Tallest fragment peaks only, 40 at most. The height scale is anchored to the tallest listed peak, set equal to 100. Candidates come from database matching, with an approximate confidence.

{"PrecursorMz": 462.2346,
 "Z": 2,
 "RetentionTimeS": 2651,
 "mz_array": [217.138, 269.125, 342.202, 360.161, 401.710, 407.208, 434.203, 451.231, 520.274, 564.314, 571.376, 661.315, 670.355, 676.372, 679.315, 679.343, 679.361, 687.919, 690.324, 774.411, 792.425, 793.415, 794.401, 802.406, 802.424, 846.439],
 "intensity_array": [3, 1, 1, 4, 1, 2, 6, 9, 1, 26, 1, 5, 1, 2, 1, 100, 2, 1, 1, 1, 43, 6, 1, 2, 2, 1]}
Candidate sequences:
1. MLDIFER | 0.99
Explained intensity: 86%; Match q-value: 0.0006; Stretches of unproven order: F5-R7
Identified fragments: 679.343 -> y5, 792.425 -> y6, 564.314 -> y4, 451.231 -> y3, 434.203 -> y3-NH3, 360.161 -> b3, 217.138 -> a2, 342.202 -> int LDI, 774.411 -> y6-H2O

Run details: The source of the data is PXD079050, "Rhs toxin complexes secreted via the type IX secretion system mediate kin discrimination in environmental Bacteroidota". The sample material stems from Chryseobacterium nematophagum. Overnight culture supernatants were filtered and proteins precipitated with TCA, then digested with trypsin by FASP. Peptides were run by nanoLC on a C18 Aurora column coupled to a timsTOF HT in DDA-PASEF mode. Proteins were digested with trypsin. Source instrument: timsTOF HT.